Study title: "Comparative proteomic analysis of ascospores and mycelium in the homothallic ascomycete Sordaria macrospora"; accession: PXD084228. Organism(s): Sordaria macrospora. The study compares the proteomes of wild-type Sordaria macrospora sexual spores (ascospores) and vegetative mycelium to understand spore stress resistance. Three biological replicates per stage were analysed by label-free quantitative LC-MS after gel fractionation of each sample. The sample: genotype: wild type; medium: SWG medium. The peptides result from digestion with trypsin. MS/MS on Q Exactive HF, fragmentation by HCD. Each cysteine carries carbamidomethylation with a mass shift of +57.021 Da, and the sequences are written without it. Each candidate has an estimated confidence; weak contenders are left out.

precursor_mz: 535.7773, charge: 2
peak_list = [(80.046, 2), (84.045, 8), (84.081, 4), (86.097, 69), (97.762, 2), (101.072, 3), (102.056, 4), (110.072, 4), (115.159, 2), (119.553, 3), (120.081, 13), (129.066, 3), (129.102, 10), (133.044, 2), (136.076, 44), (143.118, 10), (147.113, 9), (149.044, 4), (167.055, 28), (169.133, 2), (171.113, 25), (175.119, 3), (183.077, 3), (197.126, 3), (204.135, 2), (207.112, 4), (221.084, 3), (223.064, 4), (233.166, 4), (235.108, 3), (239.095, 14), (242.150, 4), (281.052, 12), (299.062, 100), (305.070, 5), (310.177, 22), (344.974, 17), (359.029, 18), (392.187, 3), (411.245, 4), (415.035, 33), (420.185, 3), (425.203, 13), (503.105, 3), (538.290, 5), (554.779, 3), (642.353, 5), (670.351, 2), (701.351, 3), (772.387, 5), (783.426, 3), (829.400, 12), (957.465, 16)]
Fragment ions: 147.113: y1; 310.177: y2; 425.203: y3; 538.290: y4; 701.351: y5; 772.387: y6; 829.400: y7; 957.465: y9; 171.113: b2; 242.150: b3; 129.102: y1-18; 143.118: a2; 101.072: int GA-28; 129.066: int GA; 207.112: int AY-28; 235.108: int AY; 84.081: imm K-17; 86.097: imm L/I; 136.076: imm Y
Sequence: LGAGAYIDYK
Est. probability: 0.99
Other possibilities: none
Modifications: none | Elemental formula: C50H75N11O15 | Precursor error: -4.1 ppm | Matched intensity: 45% | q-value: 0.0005 | Source protein: alcohol dehydrogenase (SMACR_05994, A0A8S8ZUQ5) | Taxon: Sordaria macrospora | Order taken from the database: none